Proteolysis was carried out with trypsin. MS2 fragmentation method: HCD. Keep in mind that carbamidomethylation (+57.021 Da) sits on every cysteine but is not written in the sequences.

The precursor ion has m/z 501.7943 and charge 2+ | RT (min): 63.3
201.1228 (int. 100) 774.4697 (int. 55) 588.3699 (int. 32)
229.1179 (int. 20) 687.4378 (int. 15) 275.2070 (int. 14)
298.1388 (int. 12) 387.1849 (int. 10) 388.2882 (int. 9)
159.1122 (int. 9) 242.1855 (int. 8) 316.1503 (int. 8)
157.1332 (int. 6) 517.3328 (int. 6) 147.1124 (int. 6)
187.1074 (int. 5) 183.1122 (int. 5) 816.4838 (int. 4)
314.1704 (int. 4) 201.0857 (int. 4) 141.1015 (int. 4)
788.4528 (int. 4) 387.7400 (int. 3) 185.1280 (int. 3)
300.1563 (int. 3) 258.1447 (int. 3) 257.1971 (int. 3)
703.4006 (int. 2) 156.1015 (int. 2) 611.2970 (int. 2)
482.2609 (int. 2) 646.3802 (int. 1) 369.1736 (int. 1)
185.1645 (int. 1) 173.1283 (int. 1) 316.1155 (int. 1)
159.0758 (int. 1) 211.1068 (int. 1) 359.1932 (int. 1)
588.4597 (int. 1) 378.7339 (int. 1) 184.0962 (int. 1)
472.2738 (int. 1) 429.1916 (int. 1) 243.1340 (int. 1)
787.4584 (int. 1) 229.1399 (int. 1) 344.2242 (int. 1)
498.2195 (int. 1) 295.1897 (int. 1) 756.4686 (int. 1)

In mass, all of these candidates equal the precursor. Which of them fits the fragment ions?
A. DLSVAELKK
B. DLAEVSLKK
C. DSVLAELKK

A = DLSVAELKK.

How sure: 0.99
Explained peaks:
147.1124: y1
159.1122: internal-SV-28
187.1074: internal-SV
201.0857: internal-AE
201.1228: a2
211.1068: b2-18
229.1179: b2
242.1855: internal-LK
243.1340: internal-EL
257.1971: y2-18
258.1447: internal-SVA
275.2070: y2
298.1388: b3-18
300.1563: internal-VAE
314.1704: internal-AEL
316.1503: b3
344.2242: y6^2
378.7339: y7-18^2
387.1849: internal-SVAE
387.7400: y7^2
388.2882: y3
517.3328: y4
588.3699: y5
687.4378: y6
774.4697: y7